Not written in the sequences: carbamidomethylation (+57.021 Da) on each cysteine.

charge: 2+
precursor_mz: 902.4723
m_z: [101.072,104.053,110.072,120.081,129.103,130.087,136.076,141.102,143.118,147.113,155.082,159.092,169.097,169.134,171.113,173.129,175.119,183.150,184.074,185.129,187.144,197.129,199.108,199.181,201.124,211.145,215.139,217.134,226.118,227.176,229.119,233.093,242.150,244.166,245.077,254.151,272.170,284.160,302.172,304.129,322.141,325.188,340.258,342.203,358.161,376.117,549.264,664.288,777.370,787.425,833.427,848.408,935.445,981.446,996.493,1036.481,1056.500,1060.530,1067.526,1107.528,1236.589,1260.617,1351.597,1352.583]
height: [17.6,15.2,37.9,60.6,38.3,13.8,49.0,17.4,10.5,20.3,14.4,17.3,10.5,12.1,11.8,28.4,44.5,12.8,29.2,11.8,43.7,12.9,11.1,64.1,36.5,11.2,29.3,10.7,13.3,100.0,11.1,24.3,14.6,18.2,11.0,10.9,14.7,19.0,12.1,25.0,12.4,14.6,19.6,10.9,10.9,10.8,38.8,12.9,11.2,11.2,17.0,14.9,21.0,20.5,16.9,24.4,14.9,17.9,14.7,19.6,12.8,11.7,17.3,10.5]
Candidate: ILLLDEATSALDSASER
P(correct): 0.99
Mods: none
Elemental formula: C76H130N20O30
Theoretical neutral mass: 1802.9262 Da
Cleavages seen: 12 of 16
Protein: Leptomycin B resistance protein pmd1 (NCU08439, Q1K8N7)
Location: 600-616
Peak labels: y1+ at 175.119 | a2+ at 199.181 | b2+ at 227.176 | b3+ at 340.258 | int. LLD at 342.203 | int. LDE at 358.161 | y5+ at 549.264 | y6+ at 664.288 | y7+ at 777.370 | y8+ at 848.408 | y9+ at 935.445 | y10+ at 1036.481 | y11+ at 1107.528 | y12+ at 1236.589 | y13+ at 1351.597

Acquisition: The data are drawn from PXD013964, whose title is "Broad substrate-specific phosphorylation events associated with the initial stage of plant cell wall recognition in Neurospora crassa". organism=Neurospora crassa. Sample details: strain: FGSC 2489; genotype: wild type; medium: Vogel's salts, pre-grown on 2% sucrose; treatment: D-galacturonic acid + L-rhamnose; dose: 1 mM each; time: 2 minute. Cleavage enzyme: trypsin. The spectra were recorded on Q Exactive.